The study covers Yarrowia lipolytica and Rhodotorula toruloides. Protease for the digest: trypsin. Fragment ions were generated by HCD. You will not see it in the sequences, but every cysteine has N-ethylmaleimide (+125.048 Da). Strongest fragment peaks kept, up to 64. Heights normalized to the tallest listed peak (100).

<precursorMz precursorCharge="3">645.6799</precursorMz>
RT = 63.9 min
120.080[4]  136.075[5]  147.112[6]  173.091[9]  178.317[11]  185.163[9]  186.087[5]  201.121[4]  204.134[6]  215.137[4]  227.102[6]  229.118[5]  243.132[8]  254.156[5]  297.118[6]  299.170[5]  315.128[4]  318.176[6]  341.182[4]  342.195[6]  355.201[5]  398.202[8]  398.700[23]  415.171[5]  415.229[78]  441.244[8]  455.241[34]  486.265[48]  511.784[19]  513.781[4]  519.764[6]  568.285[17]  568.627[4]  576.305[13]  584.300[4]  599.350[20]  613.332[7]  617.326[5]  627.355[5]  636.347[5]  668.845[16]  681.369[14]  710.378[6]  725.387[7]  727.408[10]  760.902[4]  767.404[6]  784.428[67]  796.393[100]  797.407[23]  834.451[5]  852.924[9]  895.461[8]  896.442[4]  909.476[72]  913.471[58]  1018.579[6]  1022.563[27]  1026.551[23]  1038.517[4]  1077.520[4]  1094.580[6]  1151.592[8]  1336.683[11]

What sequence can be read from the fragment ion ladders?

At charge 3+, a precursor m/z of 645.6799 gives a neutral mass of 1934.018 Da.

y-ion series, C-terminus onward, starting at 19.018 (water plus a proton):
y1 147.112: +128.094 = K
y2 204.134: +57.022 = G
y3 318.176: +114.042 = N
y4 415.229: +97.053 = P
y5 486.265: +71.036 = A
y6 599.350: +113.085 = L/I
y7 727.408: +128.058 = Q
y8 784.428: +57.020 = G
y9 913.471: +129.043 = E
y10 1026.551: +113.080 = L/I
End of the y ladder to MH+: 908.47 = a gap that this step does not resolve

b fragments, read from the N-terminus, starting with one proton (1.007):
b? 568.285: +567.278 = a gap that this step does not resolve
b? 681.369: +113.084 = L/I
b? 796.393: +115.024 = D
b? 909.476: +113.083 = L/I
b? 1022.563: +113.087 = L/I
b? 1151.592: +129.029 = E
b? 1336.683: +185.091 = a gap that may be A + N, or G + Q (this step gives no order)

Partial sequence: <gap 567.278>LDLLEGQLAPNGK. Any L could be I.

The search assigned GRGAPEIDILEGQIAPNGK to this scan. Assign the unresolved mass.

GRGAPE weighs 567.277, for the gap of 567.278.
The peptide's calculated mass is 1934.022 Da.

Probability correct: 0.99
Peaks accounted for:
* 147.112 = y1
* 204.134 = y2
* 318.176 = y3
* 415.229 = y4
* 486.265 = y5
* 599.350 = y6
* 727.408 = y7
* 784.428 = y8
* 913.471 = y9
* 1026.551 = y10
* 513.781 = y10++
* 568.285 = b6
* 681.369 = b7
* 796.393 = b8
* 398.700 = b8++
* 909.476 = b9
* 455.241 = b9++
* 1022.563 = b10
* 511.784 = b10++
* 1151.592 = b11
* 576.305 = b11++
* 1336.683 = b13
* 668.845 = b13++
* 725.387 = b14++
* 760.902 = b15++
* 398.202 = y4-NH3
* 710.378 = y7-NH3
* 767.404 = y8-NH3
* 895.461 = y9-H2O
* 896.442 = y9-NH3
* 186.087 = internal-GQ
* 201.121 = internal-ID-CO
* 215.137 = internal-EI-CO
* 227.102 = internal-PE
* 229.118 = internal-ID
* 243.132 = internal-EI
* 297.118 = internal-EGQ-H2O
* 299.170 = internal-GQI
* 315.128 = internal-EGQ